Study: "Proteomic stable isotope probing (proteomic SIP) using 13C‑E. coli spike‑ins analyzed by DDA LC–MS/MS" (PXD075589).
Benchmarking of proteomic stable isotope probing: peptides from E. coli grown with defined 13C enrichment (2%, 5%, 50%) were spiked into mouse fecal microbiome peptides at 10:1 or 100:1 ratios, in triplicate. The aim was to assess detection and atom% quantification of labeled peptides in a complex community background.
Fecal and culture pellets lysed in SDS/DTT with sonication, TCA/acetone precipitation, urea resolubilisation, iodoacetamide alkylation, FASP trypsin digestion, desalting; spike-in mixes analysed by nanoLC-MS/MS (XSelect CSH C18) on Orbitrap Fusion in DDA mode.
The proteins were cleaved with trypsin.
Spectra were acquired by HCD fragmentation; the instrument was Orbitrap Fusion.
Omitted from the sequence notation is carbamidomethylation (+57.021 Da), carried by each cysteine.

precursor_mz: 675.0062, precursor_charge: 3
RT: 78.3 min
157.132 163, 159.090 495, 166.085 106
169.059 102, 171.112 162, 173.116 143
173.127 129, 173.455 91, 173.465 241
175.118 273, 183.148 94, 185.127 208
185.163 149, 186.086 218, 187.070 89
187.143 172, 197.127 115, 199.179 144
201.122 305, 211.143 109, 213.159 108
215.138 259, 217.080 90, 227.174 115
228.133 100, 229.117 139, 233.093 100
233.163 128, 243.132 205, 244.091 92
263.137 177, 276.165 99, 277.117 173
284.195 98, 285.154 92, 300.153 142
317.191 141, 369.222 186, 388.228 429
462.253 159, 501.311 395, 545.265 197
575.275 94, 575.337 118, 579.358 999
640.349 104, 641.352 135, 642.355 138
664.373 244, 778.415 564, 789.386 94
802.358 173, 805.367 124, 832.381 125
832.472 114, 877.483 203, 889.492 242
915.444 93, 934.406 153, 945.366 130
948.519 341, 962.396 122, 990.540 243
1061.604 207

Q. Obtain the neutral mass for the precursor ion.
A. 2021.997 Da, i.e. (m/z − 1.00728) × 3.

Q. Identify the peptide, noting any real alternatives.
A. ANFEENWAIAVNYLAAAR
Certainty: 99%
Other possibilities: none

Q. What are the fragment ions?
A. [(778.415, "y7"), (159.090, "imm. W"), (388.228, "y4"), (501.311, "y5"), (948.519, "y9"), (175.118, "y1"), (664.373, "y6"), (186.086, "b2"), (1061.604, "y10"), (877.483, "y8"), (317.191, "y3"), (945.366, "b8-NH3"), (962.396, "b8"), (169.059, "b2-NH3"), (284.195, "int IAV"), (285.154, "int AVN")]

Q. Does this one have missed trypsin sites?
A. None present.

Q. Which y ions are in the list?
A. y1, y3, y4, y5, y6, y7, y8, y9 and y10.